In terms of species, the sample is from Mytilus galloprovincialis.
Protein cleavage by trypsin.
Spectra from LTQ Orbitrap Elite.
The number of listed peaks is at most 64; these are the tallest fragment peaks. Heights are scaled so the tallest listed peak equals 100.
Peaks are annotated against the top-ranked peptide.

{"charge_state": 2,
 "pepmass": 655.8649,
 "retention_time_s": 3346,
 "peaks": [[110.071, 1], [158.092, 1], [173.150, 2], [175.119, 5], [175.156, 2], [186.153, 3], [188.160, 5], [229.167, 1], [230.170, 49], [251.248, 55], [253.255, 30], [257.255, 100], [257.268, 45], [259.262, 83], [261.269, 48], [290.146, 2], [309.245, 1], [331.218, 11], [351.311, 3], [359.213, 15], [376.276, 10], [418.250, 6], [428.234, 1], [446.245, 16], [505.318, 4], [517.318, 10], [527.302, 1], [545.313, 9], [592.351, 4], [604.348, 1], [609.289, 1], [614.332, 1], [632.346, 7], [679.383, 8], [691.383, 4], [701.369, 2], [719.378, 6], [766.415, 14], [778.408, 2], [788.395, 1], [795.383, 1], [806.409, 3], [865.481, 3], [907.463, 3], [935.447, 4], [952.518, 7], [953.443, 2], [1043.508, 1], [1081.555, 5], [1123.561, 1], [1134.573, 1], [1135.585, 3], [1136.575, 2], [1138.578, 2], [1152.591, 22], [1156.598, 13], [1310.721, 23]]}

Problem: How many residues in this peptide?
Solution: The peptide is 8 residues long.

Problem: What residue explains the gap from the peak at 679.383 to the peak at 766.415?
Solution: Observed 87.032, residue mass 87.032, matched to serine (S).

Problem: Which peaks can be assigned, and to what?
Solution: 376.276 is y1 +K[+229.1629] | 505.318 is y2 +E | 592.351 is y3 +S | 679.383 is y4 +S | 766.415 is y5 +S | 865.481 is y6 +V | 952.518 is y7 +S | 359.213 is b1 +[+229.1629]-Q[+0.9840] | 446.245 is b2 +S | 545.313 is b3 +V | 632.346 is b4 +S | 719.378 is b5 +S | 806.409 is b6 +S | 935.447 is b7 +E | 428.234 is b2-H2O | 527.302 is b3-H2O | 614.332 is b4-H2O | 701.369 is b5-H2O | 788.395 is b6-H2O | 331.218 is a1 | 418.250 is a2 | 517.318 is a3 | 604.348 is a4 | 691.383 is a5 | 907.463 is a7 | 1310.721 is prec | 230.170 is tag ion

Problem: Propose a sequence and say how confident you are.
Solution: [+229.1629]-Q[+0.9840]SVSSSEK[+229.1629], 99%

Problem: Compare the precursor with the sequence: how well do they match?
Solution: The expected m/z is 655.8638, making the error +1.6 ppm.

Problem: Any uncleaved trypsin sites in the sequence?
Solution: No, none.

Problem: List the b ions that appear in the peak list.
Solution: b1, b2, b3, b4, b5, b6 and b7.